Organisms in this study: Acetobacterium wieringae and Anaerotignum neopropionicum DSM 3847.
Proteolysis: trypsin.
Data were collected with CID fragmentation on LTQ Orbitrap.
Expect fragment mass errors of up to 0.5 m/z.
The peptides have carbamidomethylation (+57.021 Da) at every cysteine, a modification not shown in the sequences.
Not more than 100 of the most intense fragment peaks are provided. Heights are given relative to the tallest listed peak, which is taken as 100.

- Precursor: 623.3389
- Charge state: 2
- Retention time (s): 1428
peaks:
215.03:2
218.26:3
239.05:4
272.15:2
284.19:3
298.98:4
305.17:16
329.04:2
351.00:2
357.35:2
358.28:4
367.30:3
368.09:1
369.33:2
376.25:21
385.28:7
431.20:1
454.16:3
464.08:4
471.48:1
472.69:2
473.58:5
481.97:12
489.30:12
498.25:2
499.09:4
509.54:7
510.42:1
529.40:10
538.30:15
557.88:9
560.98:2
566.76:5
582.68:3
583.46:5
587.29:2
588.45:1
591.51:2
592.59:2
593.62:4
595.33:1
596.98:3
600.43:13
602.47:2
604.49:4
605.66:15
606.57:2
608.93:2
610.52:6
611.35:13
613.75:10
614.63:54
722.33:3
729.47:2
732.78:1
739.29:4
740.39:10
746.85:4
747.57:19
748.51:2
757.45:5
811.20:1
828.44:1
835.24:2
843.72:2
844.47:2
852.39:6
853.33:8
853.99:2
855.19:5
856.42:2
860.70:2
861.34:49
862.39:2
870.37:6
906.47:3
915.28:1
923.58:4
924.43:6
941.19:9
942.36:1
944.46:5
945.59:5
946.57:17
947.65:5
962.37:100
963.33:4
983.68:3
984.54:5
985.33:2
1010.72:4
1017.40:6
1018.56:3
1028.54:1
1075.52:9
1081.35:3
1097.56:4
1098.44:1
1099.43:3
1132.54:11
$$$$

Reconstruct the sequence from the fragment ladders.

At charge 2+, a precursor m/z of 623.3389 gives a neutral mass of 1244.663 Da.

The y ladder begins at 19.018 (water plus a proton) and is read from the C-terminus:
y2 218.26: +199.24 = a gap that may be A + K/Q (this step gives no order)
y3 305.17: +86.91 = S
y4 376.25: +71.08 = A
y5 489.30: +113.05 = L/I
y7 747.57: +258.27 = maybe E + E
y8 861.34: +113.77 = N
y9 962.37: +101.03 = T
y10 1075.52: +113.15 = L/I
y11 1132.54: +57.02 = G
Remainder from the last y ion to MH+: 113.13 = L/I

The b ions, taken from the N-terminus, build up from a proton (1.007):
b(n) 284.19: +283.18 = a gap that may be P + W (this step gives no order)
b(n) 385.28: +101.09 = T
b(n) 757.45: +372.17 = maybe W + W
b(n) 870.37: +112.92 = L/I
b(n) 1099.43: +229.06 = a gap that may be D + N, or K/Q + T (this step gives no order)
Last b ion to MH+ minus water: 128.23 = K/Q

Between the cleavages of b 1099.43 and y 218.26, by the precursor mass: 71.01 = A

Partial sequence: LGLTN<gap 258.27>LASA(K/Q). L stands for leucine or isoleucine, which have the same mass.

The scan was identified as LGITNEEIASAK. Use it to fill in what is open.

Gap 258.27 -> EE (258.085)
Whole peptide: calculated 1244.661 Da, measured 1244.663.

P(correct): 0.99
Fragment matches: 218.26 = y2, 305.17 = y3, 376.25 = y4, 489.30 = y5, 747.57 = y7, 861.34 = y8, 962.37 = y9, 481.97 = y9 2+, 1075.52 = y10, 538.30 = y10 2+, 1132.54 = y11, 284.19 = b3, 385.28 = b4, 757.45 = b7, 870.37 = b8, 1099.43 = b11, 944.46 = y9-H2O, 529.40 = y10-H2O 2+, 557.88 = y11-H2O 2+, 367.30 = b4-H2O, 611.35 = b6-NH3, 739.29 = b7-H2O, 740.39 = b7-NH3, 852.39 = b8-H2O, 853.33 = b8-NH3, 923.58 = b9-H2O, 924.43 = b9-NH3, 357.35 = a4, 600.43 = y6-H2O or a6, 614.63 = parent-H2O 2+, 748.51 = y7 isotope, 862.39 = y8 isotope, 963.33 = y9 isotope